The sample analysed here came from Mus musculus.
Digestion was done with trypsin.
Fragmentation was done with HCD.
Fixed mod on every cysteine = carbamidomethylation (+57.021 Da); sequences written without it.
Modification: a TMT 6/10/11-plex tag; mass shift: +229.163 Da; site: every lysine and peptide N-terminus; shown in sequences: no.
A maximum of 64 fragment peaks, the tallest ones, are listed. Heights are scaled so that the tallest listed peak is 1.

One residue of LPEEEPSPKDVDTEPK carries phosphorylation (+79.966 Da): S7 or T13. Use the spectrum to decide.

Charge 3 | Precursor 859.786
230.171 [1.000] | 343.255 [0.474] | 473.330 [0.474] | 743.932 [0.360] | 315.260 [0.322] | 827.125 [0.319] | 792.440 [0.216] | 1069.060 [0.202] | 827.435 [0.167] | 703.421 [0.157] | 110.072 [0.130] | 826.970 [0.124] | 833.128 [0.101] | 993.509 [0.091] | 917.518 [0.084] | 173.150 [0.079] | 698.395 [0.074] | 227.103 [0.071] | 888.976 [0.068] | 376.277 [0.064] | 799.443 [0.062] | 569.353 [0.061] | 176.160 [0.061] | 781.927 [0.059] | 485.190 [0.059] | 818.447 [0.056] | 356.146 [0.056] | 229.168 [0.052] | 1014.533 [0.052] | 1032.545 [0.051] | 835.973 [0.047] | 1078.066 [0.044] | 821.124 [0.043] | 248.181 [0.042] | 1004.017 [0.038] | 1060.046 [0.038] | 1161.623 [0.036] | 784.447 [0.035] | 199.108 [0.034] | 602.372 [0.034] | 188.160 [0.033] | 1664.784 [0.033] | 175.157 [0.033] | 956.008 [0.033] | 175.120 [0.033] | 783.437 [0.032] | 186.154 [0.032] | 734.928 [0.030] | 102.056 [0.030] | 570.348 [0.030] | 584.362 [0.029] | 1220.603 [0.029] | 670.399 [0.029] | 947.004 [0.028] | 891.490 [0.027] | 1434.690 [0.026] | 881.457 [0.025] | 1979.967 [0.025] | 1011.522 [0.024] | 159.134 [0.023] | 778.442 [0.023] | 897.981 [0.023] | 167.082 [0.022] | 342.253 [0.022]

When tested against y4 at 703.421, y9^2 at 743.932 and y6 at 917.518, the placement at S7 holds and the placement at T13 does not. Site: S7. Peptide: LPEEEPS[Phospho]PKDVDTEPK.

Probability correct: 99%
Peak annotations:
m/z 230.171: whole tag
m/z 343.255: b1
m/z 473.330: y2
m/z 743.932: y9^2
m/z 315.260: a1
m/z 827.125: p-H3PO4^3
m/z 1069.060: y15-H3PO4^2
m/z 827.435: b5
m/z 703.421: y4
m/z 826.970: y11-H3PO4^2
m/z 993.509: b7-H3PO4
m/z 917.518: y6
m/z 698.395: b4
m/z 227.103: internal PE
m/z 888.976: b12-H3PO4^2
m/z 376.277: y1
m/z 799.443: a5
m/z 569.353: b3
m/z 781.927: b10-H3PO4^2
m/z 485.190: internal PEEE
m/z 818.447: y5
m/z 356.146: internal PEE
m/z 1014.533: y7-H2O
m/z 1032.545: y7
m/z 1004.017: b14-H3PO4^2
m/z 784.447: internal PKDVD
m/z 199.108: internal PE-CO
m/z 602.372: y3
m/z 956.008: y13-H3PO4^2
m/z 734.928: y9-H2O^2
m/z 102.056: E immonium
m/z 570.348: internal PKD
m/z 584.362: y3-H2O
m/z 670.399: a4
m/z 891.490: y12-H3PO4^2
m/z 778.442: y10-H3PO4^2